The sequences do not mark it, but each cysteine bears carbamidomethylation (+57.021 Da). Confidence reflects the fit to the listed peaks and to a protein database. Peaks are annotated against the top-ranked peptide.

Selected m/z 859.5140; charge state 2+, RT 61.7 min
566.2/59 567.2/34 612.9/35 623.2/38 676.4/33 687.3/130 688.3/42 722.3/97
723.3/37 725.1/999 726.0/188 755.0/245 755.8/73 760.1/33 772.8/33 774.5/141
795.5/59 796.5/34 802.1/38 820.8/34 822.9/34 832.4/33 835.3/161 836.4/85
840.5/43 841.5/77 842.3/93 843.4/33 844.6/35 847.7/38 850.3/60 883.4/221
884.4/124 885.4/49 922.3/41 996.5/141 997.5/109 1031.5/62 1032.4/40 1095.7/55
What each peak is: 687.3: y7, 883.4: y9 +PV, 996.5: y10 +L, 1095.7: y11 +V, 725.1: y15++, 774.5: y16++ +V, 623.2: b7, 722.3: b8 +V, 835.3: b9 +L, 1031.5: b11 +PV, 688.3: y7 iso1, 723.3: b8 iso1, 836.4: b9 iso1, 884.4: y9 iso1, 997.5: y10 iso1, 1032.4: b11 iso1
Top candidate: VAVPAGQVLPVPSGVSLK (fairly confident, 90%)
Mods: none | Explained intensity: 63% | Backbone bonds with an ion: 6 of 17 | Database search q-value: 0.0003 | Neutral mass: 1717.013 Da

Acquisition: The protease used was trypsin. Note that fragmentation was by CID. The fragment scans are low resolution (about ±0.5 m/z).